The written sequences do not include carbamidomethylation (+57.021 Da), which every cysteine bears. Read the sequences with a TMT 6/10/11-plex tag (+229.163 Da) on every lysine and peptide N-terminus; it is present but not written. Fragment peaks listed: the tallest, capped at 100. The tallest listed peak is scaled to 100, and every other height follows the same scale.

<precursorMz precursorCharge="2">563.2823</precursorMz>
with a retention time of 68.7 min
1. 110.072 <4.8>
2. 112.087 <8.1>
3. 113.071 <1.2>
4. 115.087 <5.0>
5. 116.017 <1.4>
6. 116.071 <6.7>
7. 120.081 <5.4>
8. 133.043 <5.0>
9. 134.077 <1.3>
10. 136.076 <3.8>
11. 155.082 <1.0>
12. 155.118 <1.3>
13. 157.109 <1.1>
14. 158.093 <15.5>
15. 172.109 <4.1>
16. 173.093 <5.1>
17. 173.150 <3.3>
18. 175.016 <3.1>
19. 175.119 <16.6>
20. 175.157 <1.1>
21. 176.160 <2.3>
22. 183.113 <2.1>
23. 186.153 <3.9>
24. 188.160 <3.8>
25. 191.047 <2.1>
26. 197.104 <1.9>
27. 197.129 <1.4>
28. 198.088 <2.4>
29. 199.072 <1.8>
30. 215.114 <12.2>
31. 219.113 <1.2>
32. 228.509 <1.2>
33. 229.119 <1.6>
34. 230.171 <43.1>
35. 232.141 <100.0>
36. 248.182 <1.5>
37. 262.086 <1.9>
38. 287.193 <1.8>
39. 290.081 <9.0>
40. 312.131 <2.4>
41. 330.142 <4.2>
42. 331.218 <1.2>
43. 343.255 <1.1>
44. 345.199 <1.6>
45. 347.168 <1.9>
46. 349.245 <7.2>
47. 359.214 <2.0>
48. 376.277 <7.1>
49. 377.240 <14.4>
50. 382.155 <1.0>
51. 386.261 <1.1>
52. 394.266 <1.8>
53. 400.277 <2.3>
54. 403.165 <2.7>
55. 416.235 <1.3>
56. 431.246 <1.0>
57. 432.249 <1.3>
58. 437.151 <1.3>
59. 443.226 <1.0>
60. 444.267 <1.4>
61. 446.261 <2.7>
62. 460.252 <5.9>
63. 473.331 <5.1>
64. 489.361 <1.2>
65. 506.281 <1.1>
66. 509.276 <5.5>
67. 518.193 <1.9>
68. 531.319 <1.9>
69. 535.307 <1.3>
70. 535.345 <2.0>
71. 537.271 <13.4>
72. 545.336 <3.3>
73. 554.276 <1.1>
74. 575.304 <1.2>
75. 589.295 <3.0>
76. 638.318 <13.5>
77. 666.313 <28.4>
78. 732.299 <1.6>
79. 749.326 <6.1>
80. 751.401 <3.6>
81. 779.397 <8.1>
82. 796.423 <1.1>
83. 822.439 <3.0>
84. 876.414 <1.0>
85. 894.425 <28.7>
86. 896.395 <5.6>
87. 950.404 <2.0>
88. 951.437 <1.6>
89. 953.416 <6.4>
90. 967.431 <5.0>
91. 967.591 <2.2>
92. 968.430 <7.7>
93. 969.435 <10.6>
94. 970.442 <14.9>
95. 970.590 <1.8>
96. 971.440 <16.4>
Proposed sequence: FCELDGR
P(correct): 0.99
Mods: only the fixed ones
Chemical formula: C45[13C]4H77N12[15N]O15S
Matched intensity: 65%
Bond coverage: 6 of 6
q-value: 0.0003
Protein match: DNA topoisomerase 1 (TOP1, P04786)
Position in protein: 272-278
Order taken from the database: none
Ions assigned: y1 (175.119), y2 (232.141), y3 (347.168), y4 (460.252), y5 (589.295), y6 (749.326), b1 (377.240), b2 (537.271), b3 (666.313), b4 (779.397), b5 (894.425), y1-H2O (157.109), y1-NH3 (158.093), y2-NH3 (215.114), y3-NH3 (330.142), y4-NH3 (443.226), y6-NH3 (732.299), b5-H2O (876.414), a1 (349.245), a2 (509.276), a3 (638.318), a4 (751.401), precursor-H2O++ (554.276), internal LD (229.119), internal CE-CO (262.086), internal CE (290.081), internal CEL (403.165), internal CELD (518.193), imm. R-NH3 (112.087), imm. F (120.081), imm. C(cam) (133.043), intact tag (230.171)

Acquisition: The material is from Saccharomyces cerevisiae. Sample details: strain: BY4743 (diploid); material: isolated nuclei. The protease used was trypsin. The instrument was Q Exactive.